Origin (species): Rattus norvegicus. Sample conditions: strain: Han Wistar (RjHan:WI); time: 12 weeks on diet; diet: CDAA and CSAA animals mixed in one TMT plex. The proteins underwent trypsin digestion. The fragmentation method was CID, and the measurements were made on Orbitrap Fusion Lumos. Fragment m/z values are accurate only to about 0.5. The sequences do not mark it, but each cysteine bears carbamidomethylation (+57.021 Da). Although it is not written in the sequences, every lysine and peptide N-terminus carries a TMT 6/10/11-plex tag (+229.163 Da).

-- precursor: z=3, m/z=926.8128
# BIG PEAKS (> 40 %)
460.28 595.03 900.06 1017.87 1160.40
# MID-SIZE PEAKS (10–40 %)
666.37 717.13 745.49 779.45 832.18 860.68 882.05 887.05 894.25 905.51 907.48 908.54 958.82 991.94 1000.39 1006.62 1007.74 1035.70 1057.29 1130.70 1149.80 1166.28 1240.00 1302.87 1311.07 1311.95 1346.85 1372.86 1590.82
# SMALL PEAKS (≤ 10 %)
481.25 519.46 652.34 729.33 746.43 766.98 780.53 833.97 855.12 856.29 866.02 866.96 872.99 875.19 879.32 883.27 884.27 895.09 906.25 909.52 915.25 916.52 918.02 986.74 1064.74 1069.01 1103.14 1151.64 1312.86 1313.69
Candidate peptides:
  AFAFIQVPQDEDARTDAVDSVVR: almost certain, 99%
Mods: only the fixed ones | Chemical formula: C119[13C]4H193N32[15N]O40 | Precursor error: -0.8 ppm | Share of listed intensity explained: 58% | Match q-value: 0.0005 | Source protein: Staphylococcal nuclease domain-containing protein 1 (Snd1, Q66X93) | Location: 796-818 | Organism: Rattus norvegicus | Neutral mass: 2777.417 Da | Termini: one end was not made by the enzyme | Order not shown by the fragments: P8-D10, A13-R14, T15-D16, A17-D19, S20-V22
Marked peaks: 460.28 [y4]; 745.49 [y7]; 481.25 [y9++]; 595.03 [y11++]; 652.34 [y12++]; 717.13 [y13++]; 887.05 [y16++]; 1000.39 [y18++]; 1057.29 [y19++]; 1130.70 [y20++]; 1166.28 [y21++]; 1240.00 [y22++]; 666.37 [b4]; 779.45 [b5]; 907.48 [b6]; 1006.62 [b7]; 1346.85 [b10]; 1590.82 [b12]; 1017.87 [b16++]; 1160.40 [b19++]; 1302.87 [b22++]; 729.33 [b11-H2O++]; 746.43 [y7 13C]; 780.53 [b5 13C]; 908.54 [b6 13C]; 1007.74 [b7 13C]